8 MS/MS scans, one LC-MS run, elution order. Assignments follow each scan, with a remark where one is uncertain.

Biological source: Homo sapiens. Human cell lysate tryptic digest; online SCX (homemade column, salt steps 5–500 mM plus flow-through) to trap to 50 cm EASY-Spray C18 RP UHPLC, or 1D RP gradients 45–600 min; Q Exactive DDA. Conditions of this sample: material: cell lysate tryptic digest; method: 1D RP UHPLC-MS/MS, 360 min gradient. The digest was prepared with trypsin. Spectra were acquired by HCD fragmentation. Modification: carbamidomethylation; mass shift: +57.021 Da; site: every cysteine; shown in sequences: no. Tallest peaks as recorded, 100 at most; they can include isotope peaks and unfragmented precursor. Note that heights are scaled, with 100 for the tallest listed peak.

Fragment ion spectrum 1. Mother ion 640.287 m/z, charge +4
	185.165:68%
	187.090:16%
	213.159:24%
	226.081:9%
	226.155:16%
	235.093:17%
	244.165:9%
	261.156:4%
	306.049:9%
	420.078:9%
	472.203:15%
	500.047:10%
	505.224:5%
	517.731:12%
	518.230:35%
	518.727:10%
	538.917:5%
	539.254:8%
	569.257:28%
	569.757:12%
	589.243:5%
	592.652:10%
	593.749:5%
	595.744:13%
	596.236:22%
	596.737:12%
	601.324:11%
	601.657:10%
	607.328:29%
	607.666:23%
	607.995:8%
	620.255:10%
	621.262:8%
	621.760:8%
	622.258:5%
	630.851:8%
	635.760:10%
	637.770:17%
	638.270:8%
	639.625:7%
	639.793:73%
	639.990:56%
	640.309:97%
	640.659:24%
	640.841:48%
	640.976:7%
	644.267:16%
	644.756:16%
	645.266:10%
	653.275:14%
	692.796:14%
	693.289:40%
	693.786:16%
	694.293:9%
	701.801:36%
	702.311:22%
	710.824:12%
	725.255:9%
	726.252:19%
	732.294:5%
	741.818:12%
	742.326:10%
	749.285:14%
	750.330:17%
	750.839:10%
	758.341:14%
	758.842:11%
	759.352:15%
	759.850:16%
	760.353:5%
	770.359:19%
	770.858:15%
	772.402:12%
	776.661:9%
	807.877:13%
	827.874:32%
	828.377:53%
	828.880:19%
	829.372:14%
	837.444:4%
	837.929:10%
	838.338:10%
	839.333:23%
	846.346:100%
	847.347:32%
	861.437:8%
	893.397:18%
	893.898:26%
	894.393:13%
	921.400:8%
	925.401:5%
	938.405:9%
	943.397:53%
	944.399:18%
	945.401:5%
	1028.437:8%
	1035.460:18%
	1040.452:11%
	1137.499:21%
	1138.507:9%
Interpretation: VIQWCTHHKDDPPPPEDDENK isolated at M+1 (prob. 90%)
Chemical formula: C110H161N31O38S
Intensity explained: 29%
Bond coverage: 8 of 20
Order not fixed by the main ion series: V1-I2, Q3-D11, P15-E16, D18-E19, N20-K21
Peak labels: 261.156 is y2, 505.224 is y4, 620.255 is y5, 846.346 is y7, 943.397 is y8, 472.203 is y8²⁺, 1040.452 is y9, 1137.499 is y10, 569.257 is y10²⁺, 213.159 is b2, 710.824 is b11²⁺, 759.352 is b12²⁺, 807.877 is b13²⁺, 538.917 is b13³⁺, 187.090 is y3-NH3²⁺, 770.359 is b6-H2O, 185.165 is a2, 539.254 is b13³⁺ isotope, 569.757 is y10²⁺ isotope, 621.262 is y5 isotope, 759.850 is b12²⁺ isotope, 760.353 is b12²⁺ 2nd isotope, 847.347 is y7 isotope, 944.399 is y8 isotope, 945.401 is y8 2nd isotope, 1138.507 is y10 isotope

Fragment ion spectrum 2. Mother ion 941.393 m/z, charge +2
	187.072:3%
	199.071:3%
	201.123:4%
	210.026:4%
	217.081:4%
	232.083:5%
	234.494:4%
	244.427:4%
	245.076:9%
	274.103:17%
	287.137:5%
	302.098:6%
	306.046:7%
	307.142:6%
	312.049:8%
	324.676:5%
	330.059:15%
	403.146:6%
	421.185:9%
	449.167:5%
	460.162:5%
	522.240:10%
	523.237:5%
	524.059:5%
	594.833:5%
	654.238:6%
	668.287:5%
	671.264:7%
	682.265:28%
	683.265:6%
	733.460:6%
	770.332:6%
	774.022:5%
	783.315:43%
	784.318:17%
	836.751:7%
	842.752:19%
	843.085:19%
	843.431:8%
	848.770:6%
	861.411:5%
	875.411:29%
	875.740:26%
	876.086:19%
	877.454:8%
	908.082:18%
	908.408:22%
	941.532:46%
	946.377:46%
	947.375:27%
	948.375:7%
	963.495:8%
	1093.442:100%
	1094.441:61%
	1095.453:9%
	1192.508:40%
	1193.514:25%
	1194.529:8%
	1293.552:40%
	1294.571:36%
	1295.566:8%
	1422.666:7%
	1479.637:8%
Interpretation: SADEGQTVFYTCTNCK isolated at M+1 (prob. 90%)
Chemical formula: C77H117N21O30S2
Intensity explained: 57%
Bond coverage: 12 of 15
Order not fixed by the main ion series: S1-D3, C15-K16
Peak labels: 307.142 is y2, 421.185 is y3, 522.240 is y4, 682.265 is y5, 783.315 is y6, 946.377 is y7, 1093.442 is y8, 1192.508 is y9, 1293.552 is y10, 274.103 is b3, 403.146 is b4, 460.162 is b5, 671.264 is b7-H2O, 770.332 is b8-H2O, 187.072 is int AD, 201.123 is int TV, 217.081 is int DE-CO, 245.076 is int DE, 302.098 is int DEG, 683.265 is y5 isotope, 784.318 is y6 isotope, 947.375 is y7 isotope, 948.375 is y7 2nd isotope, 1094.441 is y8 isotope, 1095.453 is y8 2nd isotope, 1193.514 is y9 isotope

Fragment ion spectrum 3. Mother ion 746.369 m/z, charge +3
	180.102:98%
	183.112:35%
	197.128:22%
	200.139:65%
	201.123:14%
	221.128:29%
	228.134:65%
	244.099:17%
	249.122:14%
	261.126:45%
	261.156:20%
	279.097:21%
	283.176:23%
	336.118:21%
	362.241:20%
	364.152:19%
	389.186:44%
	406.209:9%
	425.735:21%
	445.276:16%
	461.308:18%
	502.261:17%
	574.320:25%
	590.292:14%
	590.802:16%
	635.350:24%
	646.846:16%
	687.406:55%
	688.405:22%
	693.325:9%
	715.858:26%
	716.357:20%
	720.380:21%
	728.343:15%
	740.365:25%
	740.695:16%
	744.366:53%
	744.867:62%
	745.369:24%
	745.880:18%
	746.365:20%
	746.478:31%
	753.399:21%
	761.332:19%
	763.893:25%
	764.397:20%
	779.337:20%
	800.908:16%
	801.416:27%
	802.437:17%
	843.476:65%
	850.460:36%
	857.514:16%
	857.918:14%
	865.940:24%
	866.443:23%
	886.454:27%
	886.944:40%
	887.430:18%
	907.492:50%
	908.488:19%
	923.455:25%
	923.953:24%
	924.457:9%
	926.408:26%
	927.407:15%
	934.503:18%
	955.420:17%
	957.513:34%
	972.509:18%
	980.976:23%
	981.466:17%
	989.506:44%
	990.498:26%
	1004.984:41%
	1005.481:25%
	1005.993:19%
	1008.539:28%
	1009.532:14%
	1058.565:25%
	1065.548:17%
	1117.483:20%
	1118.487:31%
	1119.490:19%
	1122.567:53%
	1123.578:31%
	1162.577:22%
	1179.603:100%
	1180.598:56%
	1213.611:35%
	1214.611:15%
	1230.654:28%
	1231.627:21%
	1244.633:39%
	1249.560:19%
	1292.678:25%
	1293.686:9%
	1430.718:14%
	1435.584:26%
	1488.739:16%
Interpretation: QVYDGFSFIGNTGPYEVSKK isolated at M+1 (prob. 90%)
Chemical formula: C103H150N24O32
Intensity explained: 37%
Bond coverage: 13 of 19
Order not fixed by the main ion series: Q1-V2, G5-F6, P14-E16, S18-K20
Peak labels: 362.241 is y3, 461.308 is y4, 850.460 is y7, 425.735 is y7²⁺, 907.492 is y8, 1008.539 is y9, 1122.567 is y10, 1179.603 is y11, 590.292 is y11²⁺, 1292.678 is y12, 646.846 is y12²⁺, 720.380 is y13²⁺, 763.893 is y14²⁺, 865.940 is y16²⁺, 923.455 is y17²⁺, 1004.984 is y18²⁺, 228.134 is b2, 1162.577 is y11-NH3, 779.337 is b7-H2O, 926.408 is b8-H2O, 200.139 is a2, 740.365 is precursor-NH3³⁺, 336.118 is int YDG, 740.695 is precursor-NH3³⁺ isotope, 764.397 is y14²⁺ isotope, 866.443 is y16²⁺ isotope, 908.488 is y8 isotope, 923.953 is y17²⁺ isotope, 924.457 is y17²⁺ 2nd isotope, 927.407 is b8-H2O isotope, 1005.481 is y18²⁺ isotope, 1123.578 is y10 isotope, 1180.598 is y11 isotope, 1293.686 is y12 isotope

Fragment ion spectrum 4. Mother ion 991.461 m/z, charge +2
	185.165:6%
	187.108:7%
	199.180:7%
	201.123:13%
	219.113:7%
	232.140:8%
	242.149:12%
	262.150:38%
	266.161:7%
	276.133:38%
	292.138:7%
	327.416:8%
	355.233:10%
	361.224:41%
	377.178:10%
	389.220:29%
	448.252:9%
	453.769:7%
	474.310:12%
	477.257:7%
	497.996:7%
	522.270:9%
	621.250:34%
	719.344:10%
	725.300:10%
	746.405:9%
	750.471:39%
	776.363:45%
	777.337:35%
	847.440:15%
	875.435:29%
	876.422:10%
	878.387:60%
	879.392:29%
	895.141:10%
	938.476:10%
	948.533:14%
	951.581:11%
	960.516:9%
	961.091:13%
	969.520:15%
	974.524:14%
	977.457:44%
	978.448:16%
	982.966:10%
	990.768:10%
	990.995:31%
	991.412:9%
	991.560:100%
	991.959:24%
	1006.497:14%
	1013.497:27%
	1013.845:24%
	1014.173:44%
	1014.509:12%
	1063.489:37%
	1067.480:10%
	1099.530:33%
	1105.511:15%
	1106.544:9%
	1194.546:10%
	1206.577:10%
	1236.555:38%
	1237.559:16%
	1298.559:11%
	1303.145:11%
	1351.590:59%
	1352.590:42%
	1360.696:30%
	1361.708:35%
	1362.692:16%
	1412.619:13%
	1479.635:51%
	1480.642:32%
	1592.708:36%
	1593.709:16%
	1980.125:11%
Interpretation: FAGLLQDMQVTGVEDDSR isolated at M+1 (prob. 90%)
Chemical formula: C83H133N23O31S
Intensity explained: 48%
Bond coverage: 13 of 17
Order not fixed by the main ion series: F1-A2, G12-V13, E14-D15, S17-R18
Peak labels: 262.150 is y2, 377.178 is y3, 621.250 is y5, 777.337 is y7, 878.387 is y8, 977.457 is y9, 1105.511 is y10, 1236.555 is y11, 1351.590 is y12, 1479.635 is y13, 1592.708 is y14, 219.113 is b2, 276.133 is b3, 389.220 is b4, 876.422 is b8, 1360.696 is b13, 361.224 is a4, 201.123 is int VT, 242.149 is int LQ, 355.233 is int LLQ, 879.392 is y8 isotope, 1237.559 is y11 isotope, 1352.590 is y12 isotope, 1361.708 is b13 isotope, 1480.642 is y13 isotope, 1593.709 is y14 isotope

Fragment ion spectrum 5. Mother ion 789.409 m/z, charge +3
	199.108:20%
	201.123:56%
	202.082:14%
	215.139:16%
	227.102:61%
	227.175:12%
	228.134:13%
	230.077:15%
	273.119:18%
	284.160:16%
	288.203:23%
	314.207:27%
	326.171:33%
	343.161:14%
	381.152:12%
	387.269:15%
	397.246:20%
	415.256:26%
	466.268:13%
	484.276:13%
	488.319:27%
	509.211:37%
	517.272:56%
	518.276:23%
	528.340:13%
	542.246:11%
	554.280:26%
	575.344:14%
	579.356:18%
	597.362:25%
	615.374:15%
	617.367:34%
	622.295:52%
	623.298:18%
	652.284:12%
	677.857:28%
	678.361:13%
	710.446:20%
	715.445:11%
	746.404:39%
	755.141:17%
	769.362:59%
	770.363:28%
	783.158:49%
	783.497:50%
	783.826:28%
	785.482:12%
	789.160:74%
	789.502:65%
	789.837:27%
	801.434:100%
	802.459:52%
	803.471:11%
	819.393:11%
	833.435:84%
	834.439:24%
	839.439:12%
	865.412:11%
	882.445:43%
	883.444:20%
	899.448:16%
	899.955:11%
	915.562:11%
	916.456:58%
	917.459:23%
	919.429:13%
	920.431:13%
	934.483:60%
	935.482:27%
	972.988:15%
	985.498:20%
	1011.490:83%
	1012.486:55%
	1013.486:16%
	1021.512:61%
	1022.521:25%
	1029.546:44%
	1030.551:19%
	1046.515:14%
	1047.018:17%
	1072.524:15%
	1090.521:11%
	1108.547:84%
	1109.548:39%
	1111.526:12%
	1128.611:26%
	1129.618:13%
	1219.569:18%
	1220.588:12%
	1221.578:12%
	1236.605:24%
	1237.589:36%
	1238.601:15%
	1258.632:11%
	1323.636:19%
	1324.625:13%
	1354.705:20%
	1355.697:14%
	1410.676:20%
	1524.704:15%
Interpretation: SILTSLLLN[Deamidated]SSQSSTSEETVLR (prob. 50%); else SILTSLLLNSSQSSTSEETVLR isolated at M+1 (prob. 45%)
Peak labels for the first candidate: 288.203 is y2, 387.269 is y3, 488.319 is y4, 617.367 is y5, 746.404 is y6, 833.435 is y7, 934.483 is y8, 1021.512 is y9, 1108.547 is y10, 1236.605 is y11, 1323.636 is y12, 1410.676 is y13, 201.123 is b2, 314.207 is b3, 415.256 is b4, 615.374 is b6, 1219.569 is y11-NH3, 397.246 is b4-H2O, 484.276 is b5-H2O, 597.362 is b6-H2O, 710.446 is b7-H2O, 834.439 is y7 isotope, 935.482 is y8 isotope, 1022.521 is y9 isotope, 1109.548 is y10 isotope

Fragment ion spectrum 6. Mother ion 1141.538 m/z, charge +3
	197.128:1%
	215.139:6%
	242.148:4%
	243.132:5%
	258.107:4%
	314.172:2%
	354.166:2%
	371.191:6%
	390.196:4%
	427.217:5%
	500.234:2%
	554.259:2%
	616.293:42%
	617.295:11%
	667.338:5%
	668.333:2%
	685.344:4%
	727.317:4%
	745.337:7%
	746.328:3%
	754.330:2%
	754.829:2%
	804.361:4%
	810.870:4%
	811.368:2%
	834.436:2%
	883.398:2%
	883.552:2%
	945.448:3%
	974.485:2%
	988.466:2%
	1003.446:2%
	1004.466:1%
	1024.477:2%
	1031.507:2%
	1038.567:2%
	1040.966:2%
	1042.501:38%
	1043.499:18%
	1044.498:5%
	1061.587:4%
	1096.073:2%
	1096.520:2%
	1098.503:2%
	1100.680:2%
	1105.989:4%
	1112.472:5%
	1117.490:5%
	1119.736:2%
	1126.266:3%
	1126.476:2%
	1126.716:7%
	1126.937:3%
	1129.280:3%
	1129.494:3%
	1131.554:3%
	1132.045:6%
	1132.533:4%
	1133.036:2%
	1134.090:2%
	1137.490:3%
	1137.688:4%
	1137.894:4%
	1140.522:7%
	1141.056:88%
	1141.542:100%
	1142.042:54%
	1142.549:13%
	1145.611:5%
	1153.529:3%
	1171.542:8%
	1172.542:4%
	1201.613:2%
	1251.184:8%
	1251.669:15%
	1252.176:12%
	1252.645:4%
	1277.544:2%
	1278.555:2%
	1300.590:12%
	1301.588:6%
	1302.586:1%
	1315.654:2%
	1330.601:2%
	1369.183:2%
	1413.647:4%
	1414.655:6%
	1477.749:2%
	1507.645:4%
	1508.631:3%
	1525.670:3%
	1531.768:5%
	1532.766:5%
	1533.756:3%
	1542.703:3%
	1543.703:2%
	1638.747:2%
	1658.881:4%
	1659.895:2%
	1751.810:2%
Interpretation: ETINNLDTSSSDFTILQEIEEPSLEPENEK isolated at M+1 (prob. 75%); else ETINNLDTSSSDFTILQ[Deamidated]EIEEPSLEPENEK (prob. 15%)
Peak labels for the first candidate: 390.196 is y3, 616.293 is y5, 745.337 is y6, 945.448 is y8, 1042.501 is y9, 1171.542 is y10, 1300.590 is y11, 1413.647 is y12, 1542.703 is y13, 685.344 is b6, 988.466 is b9, 1277.544 is b12, 1525.670 is b14, 1638.747 is b15, 1751.810 is b16, 727.317 is y6-H2O, 1024.477 is y9-H2O, 1153.529 is y10-H2O, 554.259 is b5-H2O, 667.338 is b6-H2O, 668.333 is b6-NH3, 883.398 is b8-H2O, 1507.645 is b14-H2O, 197.128 is int TI-H2O, 215.139 is int TI, 242.148 is int LQ, 243.132 is int EI, 258.107 is int QE, 371.191 is int LQE, 427.217 is int EPSL, 500.234 is int QEIE, 617.295 is y5 isotope, 1043.499 is y9 isotope, 1044.498 is y9 2nd isotope, 1172.542 is y10 isotope, 1278.555 is b12 isotope, 1301.588 is y11 isotope, 1302.586 is y11 2nd isotope, 1414.655 is y12 isotope, 1543.703 is y13 isotope

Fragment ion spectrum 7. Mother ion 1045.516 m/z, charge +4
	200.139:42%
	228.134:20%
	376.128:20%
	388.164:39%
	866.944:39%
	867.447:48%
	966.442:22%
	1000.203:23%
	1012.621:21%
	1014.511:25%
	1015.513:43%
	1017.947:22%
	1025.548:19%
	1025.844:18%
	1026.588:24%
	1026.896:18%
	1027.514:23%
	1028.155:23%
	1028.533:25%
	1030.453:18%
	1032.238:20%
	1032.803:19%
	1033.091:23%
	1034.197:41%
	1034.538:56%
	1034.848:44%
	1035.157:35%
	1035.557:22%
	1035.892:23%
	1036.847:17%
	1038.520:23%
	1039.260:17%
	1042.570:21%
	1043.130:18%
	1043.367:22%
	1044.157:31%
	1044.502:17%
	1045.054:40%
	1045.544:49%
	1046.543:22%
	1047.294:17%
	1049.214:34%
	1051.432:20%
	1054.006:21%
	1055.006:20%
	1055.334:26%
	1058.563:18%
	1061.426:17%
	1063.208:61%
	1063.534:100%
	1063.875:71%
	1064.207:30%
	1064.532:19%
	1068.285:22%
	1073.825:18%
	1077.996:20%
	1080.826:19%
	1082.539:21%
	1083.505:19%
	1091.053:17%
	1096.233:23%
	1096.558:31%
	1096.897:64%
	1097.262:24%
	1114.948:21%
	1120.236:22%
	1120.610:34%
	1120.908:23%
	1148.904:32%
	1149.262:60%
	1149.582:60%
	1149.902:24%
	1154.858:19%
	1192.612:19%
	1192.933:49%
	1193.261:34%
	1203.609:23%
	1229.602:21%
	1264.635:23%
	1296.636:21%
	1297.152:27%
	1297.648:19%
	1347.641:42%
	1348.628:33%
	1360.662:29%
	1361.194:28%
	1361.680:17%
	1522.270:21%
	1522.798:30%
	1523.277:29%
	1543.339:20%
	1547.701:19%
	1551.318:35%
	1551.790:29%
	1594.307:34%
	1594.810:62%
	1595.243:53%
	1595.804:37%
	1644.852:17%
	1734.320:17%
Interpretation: NLCSQMSAVSGPLLQWLEDRLEQNQQHLQELQQEK isolated at M+1 (prob. 75%); else NLCSQ[Deamidated]MSAVSGPLLQWLEDRLEQNQQHLQELQQEK (prob. 15%)
Peak labels for the first candidate: 1082.539 is y17²⁺, 1203.609 is y19²⁺, 1296.636 is y20²⁺, 1360.662 is y21²⁺, 1522.270 is y24²⁺, 1034.197 is y25³⁺, 1594.307 is y26²⁺, 1063.208 is y26³⁺, 1096.233 is y27³⁺, 1148.904 is y29³⁺, 1192.612 is y30³⁺, 228.134 is b2, 388.164 is b3, 1061.426 is b10-NH3, 200.139 is a2, 1034.538 is y25³⁺ isotope, 1063.534 is y26³⁺ isotope, 1063.875 is y26³⁺ 2nd isotope, 1064.207 is y26³⁺ 3rd isotope, 1594.810 is y26²⁺ isotope

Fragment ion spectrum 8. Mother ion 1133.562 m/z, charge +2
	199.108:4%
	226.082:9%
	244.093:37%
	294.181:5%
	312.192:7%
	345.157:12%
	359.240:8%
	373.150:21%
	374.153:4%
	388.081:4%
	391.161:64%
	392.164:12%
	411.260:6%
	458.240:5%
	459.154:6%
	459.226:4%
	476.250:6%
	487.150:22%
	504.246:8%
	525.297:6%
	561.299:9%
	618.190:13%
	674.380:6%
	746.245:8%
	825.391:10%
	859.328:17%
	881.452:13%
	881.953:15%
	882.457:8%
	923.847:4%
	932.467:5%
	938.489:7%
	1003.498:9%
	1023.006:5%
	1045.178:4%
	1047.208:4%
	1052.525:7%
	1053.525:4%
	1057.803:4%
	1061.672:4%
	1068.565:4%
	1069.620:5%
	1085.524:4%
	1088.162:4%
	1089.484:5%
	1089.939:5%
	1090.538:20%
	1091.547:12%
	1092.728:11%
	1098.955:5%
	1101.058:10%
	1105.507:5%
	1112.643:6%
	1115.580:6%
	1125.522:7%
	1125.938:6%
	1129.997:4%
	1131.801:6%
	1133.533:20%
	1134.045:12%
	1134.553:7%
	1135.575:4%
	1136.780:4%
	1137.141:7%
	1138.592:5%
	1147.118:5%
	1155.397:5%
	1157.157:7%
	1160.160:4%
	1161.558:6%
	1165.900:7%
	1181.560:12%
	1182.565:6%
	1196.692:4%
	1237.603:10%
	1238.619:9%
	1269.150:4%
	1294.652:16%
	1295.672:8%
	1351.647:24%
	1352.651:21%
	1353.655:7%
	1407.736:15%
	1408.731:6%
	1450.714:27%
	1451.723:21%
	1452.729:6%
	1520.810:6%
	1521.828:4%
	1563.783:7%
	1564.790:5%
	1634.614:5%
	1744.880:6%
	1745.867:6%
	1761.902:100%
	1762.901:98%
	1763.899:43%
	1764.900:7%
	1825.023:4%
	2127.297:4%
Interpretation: ENFIPTIVNFSAEEISDAIR isolated at M+1 (prob. 90%)
Chemical formula: C101H157N25O34
Intensity explained: 60%
Bond coverage: 13 of 19
Order not fixed by the main ion series: E1-N2, P5-T6, S16-D17, A18-R20
Peak labels: 359.240 is y3, 561.299 is y5, 674.380 is y6, 932.467 is y8, 1003.498 is y9, 1090.538 is y10, 1237.603 is y11, 1351.647 is y12, 1450.714 is y13, 1563.783 is y14, 1761.902 is y16, 881.452 is y16²⁺, 244.093 is b2, 391.161 is b3, 504.246 is b4, 1744.880 is y16-NH3, 226.082 is b2-H2O, 373.150 is b3-H2O, 476.250 is a4, 199.108 is int PT, 294.181 is int IPT-H2O, 312.192 is int IPT, 411.260 is int PTIV, 374.153 is b3-H2O isotope, 392.164 is b3 isotope, 881.953 is y16²⁺ isotope, 882.457 is y16²⁺ 2nd isotope, 1091.547 is y10 isotope, 1352.651 is y12 isotope, 1353.655 is y12 2nd isotope, 1451.723 is y13 isotope, 1452.729 is y13 2nd isotope, 1564.790 is y14 isotope, 1762.901 is y16 isotope, 1763.899 is y16 2nd isotope, 1764.900 is y16 3rd isotope